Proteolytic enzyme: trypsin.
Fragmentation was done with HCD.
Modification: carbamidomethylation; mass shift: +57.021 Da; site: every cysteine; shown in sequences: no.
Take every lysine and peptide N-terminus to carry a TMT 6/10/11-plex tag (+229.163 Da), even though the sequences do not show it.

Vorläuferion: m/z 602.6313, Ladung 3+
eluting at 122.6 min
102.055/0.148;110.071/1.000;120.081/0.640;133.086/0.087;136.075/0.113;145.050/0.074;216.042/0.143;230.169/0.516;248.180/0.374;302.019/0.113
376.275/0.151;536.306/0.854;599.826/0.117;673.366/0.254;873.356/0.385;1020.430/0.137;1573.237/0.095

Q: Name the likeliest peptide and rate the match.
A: AEY[Phospho]AEFLHCK
Certainty: secure, 99%

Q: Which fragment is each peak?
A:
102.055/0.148 imm. E;110.071/1.000 imm. H;120.081/0.640 imm. F;133.086/0.087 n/a;136.075/0.113 imm. Y;145.050/0.074 n/a;216.042/0.143 imm. Y(ph);230.169/0.516 tag ion;248.180/0.374 n/a;302.019/0.113 n/a
376.275/0.151 y1;536.306/0.854 y2;599.826/0.117 n/a;673.366/0.254 y3;873.356/0.385 b5;1020.430/0.137 b6;1573.237/0.095 n/a

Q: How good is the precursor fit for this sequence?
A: The error is +5.3 ppm relative to the theoretical m/z of 602.6281.

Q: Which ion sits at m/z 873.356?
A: m/z 873.356 corresponds to b5, i.e. the first 5 residues (AEYAE), charge 1+.